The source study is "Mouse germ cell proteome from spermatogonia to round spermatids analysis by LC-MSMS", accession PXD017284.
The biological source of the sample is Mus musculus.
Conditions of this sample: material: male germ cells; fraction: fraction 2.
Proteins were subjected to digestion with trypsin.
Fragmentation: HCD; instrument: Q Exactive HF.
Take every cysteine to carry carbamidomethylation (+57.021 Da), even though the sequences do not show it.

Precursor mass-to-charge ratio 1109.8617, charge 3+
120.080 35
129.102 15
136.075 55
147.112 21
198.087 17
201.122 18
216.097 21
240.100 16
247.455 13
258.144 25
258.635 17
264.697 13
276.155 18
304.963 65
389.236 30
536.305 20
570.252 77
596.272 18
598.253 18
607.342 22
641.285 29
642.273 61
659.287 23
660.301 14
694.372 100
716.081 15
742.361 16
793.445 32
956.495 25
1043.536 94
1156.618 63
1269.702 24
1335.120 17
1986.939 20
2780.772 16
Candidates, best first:
  SDVNTAAPAGSEQLSQGGSDDALLSYVSAFIEK [90%]
Modified residues: none
Calculated mass: 3326.5790 Da
Precursor error: -4.7 ppm
Backbone bonds with an ion: 12 of 32
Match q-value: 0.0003
Precursor neutral mass: 3326.563 Da
Order taken from the database: S1-L14, S15-A22
Peak annotations: y6 694.372 | y9 1043.536 | b6-18 570.252 | y10 1156.618 | b7-17 642.273 | immonium Y 136.075 | immonium F 120.080 | y7 793.445 | y3 389.236 | b7-18 641.285 | y2-18 258.144 | y8 956.495 | y11 1269.702 | y5 607.342 | int(NT) 216.097 | y1 147.112 | y4 536.305 | y19 1986.939 | y2 276.155 | int(LS) 201.122 | int(NT-18) 198.087 | y1-18 129.102